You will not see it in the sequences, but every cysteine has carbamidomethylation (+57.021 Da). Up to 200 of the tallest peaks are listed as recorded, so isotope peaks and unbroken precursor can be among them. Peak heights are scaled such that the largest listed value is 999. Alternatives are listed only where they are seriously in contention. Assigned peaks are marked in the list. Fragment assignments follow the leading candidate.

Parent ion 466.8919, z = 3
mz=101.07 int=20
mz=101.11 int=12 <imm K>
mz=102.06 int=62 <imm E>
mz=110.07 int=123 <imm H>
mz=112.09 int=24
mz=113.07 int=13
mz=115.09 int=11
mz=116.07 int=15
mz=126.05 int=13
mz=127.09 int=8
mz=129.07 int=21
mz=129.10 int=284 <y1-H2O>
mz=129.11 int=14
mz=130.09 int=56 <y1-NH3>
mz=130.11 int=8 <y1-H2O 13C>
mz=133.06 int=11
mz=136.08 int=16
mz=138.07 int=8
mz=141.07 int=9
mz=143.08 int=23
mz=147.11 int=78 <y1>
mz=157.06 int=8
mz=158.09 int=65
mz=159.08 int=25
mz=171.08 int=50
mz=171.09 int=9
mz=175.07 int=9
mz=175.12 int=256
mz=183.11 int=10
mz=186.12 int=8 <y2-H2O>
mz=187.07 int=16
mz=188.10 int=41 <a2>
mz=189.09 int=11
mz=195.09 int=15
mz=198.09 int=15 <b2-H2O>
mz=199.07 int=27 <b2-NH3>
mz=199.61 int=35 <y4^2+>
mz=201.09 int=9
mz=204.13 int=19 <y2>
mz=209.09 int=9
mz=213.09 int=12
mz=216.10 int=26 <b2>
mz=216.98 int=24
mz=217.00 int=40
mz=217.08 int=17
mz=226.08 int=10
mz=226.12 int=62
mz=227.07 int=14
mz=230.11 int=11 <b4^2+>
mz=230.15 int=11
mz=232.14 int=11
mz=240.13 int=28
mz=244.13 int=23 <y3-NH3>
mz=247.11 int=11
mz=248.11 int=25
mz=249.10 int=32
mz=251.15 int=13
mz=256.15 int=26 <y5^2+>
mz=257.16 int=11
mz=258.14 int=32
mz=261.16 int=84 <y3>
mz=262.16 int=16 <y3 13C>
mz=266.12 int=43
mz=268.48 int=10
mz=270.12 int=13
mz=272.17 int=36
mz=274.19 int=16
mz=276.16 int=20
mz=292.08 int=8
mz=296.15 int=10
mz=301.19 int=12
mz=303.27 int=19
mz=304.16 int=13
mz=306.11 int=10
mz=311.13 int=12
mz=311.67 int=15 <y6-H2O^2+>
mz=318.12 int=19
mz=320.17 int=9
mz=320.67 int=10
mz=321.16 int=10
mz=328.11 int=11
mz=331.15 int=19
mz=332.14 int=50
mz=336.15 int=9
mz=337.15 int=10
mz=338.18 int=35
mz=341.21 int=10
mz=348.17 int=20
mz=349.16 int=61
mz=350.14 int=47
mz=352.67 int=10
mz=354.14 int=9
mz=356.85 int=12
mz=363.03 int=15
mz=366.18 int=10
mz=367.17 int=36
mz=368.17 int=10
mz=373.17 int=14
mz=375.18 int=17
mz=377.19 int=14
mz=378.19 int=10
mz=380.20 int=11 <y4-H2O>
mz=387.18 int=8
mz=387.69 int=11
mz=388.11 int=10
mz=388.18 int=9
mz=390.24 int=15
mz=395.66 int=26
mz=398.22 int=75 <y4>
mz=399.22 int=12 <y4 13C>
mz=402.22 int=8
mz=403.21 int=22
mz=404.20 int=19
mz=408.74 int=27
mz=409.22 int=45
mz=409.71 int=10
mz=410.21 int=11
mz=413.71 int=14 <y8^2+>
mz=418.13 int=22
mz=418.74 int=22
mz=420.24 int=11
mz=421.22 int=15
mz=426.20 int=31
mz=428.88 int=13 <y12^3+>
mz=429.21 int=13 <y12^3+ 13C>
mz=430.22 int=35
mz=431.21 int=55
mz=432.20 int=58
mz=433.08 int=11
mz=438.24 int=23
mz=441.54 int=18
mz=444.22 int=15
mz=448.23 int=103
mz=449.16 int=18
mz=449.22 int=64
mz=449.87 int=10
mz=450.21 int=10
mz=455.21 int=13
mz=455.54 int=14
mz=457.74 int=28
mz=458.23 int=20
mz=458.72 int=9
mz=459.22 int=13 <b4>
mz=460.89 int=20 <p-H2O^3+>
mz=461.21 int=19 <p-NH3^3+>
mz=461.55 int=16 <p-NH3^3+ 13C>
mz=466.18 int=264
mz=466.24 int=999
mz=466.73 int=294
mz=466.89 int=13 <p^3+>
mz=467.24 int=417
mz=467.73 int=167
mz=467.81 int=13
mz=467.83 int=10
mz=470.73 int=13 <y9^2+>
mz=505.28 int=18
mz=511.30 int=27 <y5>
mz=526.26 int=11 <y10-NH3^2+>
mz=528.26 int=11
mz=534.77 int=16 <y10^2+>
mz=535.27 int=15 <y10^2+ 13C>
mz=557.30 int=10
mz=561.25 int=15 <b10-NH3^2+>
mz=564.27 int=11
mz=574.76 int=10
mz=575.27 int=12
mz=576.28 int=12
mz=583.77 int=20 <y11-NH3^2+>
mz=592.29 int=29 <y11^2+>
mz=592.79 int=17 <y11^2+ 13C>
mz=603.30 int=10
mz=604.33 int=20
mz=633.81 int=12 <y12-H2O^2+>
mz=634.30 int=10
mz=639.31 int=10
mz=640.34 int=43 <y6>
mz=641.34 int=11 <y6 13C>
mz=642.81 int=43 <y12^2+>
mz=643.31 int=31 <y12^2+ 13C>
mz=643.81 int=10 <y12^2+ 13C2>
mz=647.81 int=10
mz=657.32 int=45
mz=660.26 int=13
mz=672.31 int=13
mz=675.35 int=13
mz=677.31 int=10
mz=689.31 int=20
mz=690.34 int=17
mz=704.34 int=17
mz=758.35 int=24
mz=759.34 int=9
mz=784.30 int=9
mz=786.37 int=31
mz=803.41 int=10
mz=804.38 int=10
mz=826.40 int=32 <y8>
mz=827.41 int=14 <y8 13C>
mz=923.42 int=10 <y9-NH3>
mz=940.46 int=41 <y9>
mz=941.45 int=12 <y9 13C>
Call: NTDKNGEELHGGK
P(correct): 99%
Modified residues: none
Molecular formula: C56H91N19O23
Theoretical neutral mass: 1397.6535 Da
Matched intensity: 24%
Protein match: Vacuolar protein sorting-associated protein 35 (VPS35, Q96QK1)
Species: Homo sapiens
Neutral mass: 1397.654 Da
Order not shown by the fragments: G6-E7

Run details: Source species: Homo sapiens. Sample conditions: material: brain tissue; clinical group: idiopathic Parkinson's disease. Protease for the digest: trypsin. Tandem mass spectra were obtained on Q Exactive HF by means of HCD fragmentation.